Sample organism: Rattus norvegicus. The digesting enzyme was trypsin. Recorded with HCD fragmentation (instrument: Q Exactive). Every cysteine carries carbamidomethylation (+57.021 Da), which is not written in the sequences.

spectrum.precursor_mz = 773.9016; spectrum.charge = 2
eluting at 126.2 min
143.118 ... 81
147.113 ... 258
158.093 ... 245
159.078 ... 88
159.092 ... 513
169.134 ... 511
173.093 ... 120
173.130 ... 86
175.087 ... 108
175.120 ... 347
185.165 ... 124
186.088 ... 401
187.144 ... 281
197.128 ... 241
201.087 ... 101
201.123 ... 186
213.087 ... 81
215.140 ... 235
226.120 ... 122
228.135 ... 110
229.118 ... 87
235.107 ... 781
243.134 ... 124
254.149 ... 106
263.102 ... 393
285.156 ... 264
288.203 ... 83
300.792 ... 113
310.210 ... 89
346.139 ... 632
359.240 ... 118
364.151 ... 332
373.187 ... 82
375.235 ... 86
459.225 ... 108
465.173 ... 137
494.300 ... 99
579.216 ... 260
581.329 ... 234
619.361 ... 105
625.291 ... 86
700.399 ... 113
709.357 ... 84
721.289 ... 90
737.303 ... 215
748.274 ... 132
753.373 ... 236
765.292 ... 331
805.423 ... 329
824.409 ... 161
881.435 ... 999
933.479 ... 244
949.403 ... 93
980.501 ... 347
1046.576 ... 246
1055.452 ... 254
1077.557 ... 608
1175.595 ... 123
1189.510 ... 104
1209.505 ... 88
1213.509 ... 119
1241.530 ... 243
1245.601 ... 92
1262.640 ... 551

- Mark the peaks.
  175.12 y1 +R, 288.20 y2 +I, 375.24 y3 +S, 619.36 y5 +LM, 805.42 y7 +GE, 933.48 y8 +Q, 1046.58 y9 +L, 1262.64 y11 +SE, 186.09 b2 +NA, 285.16 b3 +V, 158.09 a2

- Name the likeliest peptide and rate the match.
  NAVSELQGELMSIR, probability 99%